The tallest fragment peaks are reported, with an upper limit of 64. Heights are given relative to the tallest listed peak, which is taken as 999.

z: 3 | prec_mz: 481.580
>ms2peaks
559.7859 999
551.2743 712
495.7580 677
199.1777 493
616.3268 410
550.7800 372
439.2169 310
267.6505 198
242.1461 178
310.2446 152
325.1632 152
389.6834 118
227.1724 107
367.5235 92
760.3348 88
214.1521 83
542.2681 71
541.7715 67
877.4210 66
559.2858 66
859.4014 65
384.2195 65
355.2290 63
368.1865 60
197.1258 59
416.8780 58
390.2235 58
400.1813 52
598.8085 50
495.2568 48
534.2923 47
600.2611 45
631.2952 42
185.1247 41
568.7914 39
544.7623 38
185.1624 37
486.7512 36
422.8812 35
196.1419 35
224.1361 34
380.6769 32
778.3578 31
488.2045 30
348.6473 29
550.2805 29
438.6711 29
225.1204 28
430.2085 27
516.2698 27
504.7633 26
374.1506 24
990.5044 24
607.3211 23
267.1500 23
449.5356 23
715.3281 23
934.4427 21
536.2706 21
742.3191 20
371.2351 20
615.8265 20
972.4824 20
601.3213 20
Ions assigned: y1 +R[Label:13C(6)15N(4)] = 185.1247 | y2 +G = 242.1461 | y6^2 = 374.1506 | y7^2 +E = 438.6711 | y8^2 +V = 488.2045 | b2 +LL = 227.1724 | b3 +Q = 355.2290 | y2-H2O = 224.1361 | y2-NH3 = 225.1204 | y4-H3PO4 = 368.1865 | y5-H3PO4 = 534.2923 | y5-H3PO4^2 = 267.6505 | y6-H3PO4^2 = 325.1632 | y7-H3PO4 = 778.3578 | y7-H3PO4^2 = 389.6834 | y8-H3PO4 = 877.4210 | y8-H3PO4^2 = 439.2169 | y9-H3PO4 = 990.5044 | y9-H3PO4^2 = 495.7580 | y10-H3PO4^2 = 559.7859 | y10-NH3^2 = 600.2611 | y11-H3PO4^2 = 616.3268 | a2 = 199.1777
Peptide matches:
1. LLQLVEDR[Label:13C(6)15N(4)]GS[Phospho]GR[Label:13C(6)15N(4)] (confidence 0.99)
Modifications: a heavy SILAC label on R8, phosphorylation on S10 and a heavy SILAC label on R12
Theoretical neutral mass: 1441.7193 Da
Intensity explained: 60%
Bonds covered: 7 of 11
Order taken from the database: D7-S10

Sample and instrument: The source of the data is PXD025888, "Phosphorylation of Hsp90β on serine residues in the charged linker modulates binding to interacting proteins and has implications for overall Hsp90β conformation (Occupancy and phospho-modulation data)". Source species: Homo sapiens. Instrument for these spectra: Orbitrap Fusion.